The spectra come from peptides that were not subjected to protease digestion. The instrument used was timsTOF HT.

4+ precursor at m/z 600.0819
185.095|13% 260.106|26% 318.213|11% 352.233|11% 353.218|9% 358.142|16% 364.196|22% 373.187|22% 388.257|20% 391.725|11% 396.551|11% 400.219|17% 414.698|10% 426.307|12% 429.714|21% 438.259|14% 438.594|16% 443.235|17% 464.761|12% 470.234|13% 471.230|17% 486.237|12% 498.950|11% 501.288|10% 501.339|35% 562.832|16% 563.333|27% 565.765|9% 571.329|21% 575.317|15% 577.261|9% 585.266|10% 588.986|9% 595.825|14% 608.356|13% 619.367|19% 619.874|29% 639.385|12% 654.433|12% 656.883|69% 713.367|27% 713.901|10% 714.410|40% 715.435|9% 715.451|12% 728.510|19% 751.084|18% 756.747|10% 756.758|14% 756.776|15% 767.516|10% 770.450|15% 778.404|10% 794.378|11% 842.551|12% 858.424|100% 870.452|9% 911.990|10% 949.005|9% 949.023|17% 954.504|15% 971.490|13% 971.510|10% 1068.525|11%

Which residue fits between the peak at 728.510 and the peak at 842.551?
Between the peaks lies a gap of 114.041, matching asparagine (N), for which the residue mass is 114.043.

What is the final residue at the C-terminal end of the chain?
Glycine, symbol G.

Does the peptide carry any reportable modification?
Negative.

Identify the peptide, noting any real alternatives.
  MQLKPMEINPEMLNKVLAKLG, very high

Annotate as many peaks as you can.
- 260.106: b2
- 358.142: int(PME)
- 373.187: b3
- 388.257: y4
- 426.307: int(LAKL)
- 429.714: b7^2+
- 438.259: y12^3+
- 438.594: y12^3+ isotope
- 471.230: int(PMEI)
- 486.237: int(KPME)
- 501.288: b4
- 501.339: y5
- 585.266: int(PMEIN)
- 595.825: precursor-NH3^4+
- 608.356: y11^2+
- 656.883: y12^2+
- 713.367: int(PEMLNK)
- 713.901: y13^2+
- 728.510: y7
- 770.450: y14^2+
- 842.551: y8
- 858.424: b7
- 949.005: b16^2+
- 949.023: y17^2+
- 971.510: b8
- 1068.525: b9-NH3

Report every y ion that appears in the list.
y4, y5, y7, y8, y11, y12, y13, y14 and y17.

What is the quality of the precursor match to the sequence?
theoretical_mz=600.0821; error=-0.4 ppm.